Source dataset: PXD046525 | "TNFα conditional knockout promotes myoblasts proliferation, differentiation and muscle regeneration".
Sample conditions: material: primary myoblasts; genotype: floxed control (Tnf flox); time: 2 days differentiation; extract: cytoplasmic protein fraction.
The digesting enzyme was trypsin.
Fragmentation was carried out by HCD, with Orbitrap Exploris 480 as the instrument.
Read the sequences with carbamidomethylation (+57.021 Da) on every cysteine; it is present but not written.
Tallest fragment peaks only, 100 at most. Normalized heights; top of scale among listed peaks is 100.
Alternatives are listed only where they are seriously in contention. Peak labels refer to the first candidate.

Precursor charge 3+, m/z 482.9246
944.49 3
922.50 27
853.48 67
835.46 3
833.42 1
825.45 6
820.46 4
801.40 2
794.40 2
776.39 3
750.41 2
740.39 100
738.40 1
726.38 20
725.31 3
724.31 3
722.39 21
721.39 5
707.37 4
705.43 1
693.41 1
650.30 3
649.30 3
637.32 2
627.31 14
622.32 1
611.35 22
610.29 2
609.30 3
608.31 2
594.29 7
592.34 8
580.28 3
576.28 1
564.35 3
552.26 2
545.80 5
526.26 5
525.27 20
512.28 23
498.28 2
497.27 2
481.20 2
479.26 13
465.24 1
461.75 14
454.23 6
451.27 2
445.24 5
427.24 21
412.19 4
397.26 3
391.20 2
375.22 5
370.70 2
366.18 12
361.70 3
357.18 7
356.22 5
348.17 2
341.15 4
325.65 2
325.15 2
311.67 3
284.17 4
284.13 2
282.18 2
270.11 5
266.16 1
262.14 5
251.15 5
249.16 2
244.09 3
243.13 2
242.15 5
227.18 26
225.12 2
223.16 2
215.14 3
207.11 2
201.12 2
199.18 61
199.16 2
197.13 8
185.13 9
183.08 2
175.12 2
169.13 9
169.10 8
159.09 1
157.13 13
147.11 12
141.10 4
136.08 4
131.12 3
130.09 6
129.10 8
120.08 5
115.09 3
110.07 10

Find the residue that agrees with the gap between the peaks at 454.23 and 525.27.
The step is 71.04; alanine (A) has residue mass 71.04 and matches it.

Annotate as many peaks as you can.
147.11 is y1+, 284.17 is y2+, 397.26 is y3+, 512.28 is y4+, 627.31 is y5+, 726.38 is y6+, 825.45 is y7+, 922.50 is y8+, 461.75 is y8++, 545.80 is y10++, 185.13 is b2+, 242.15 is b3+, 357.18 is b4+, 454.23 is b5+, 525.27 is b6+, 622.32 is b7+, 721.39 is b8+, 820.46 is b9+, 129.10 is y1-H2O+, 130.09 is y1-NH3+, 266.16 is y2-H2O+, 609.30 is y5-H2O+, 157.13 is a2+, 244.09 is internal AGD, 270.11 is internal GDP, 341.15 is internal AGDP, 366.18 is internal DIH, 481.20 is internal N(deam)DIH, 110.07 is immonium H

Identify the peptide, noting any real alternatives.
1. LAGDPAPVVN(deam)DIHK (very high)

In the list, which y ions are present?
y1, y2, y3, y4, y5, y6, y7, y8 and y10.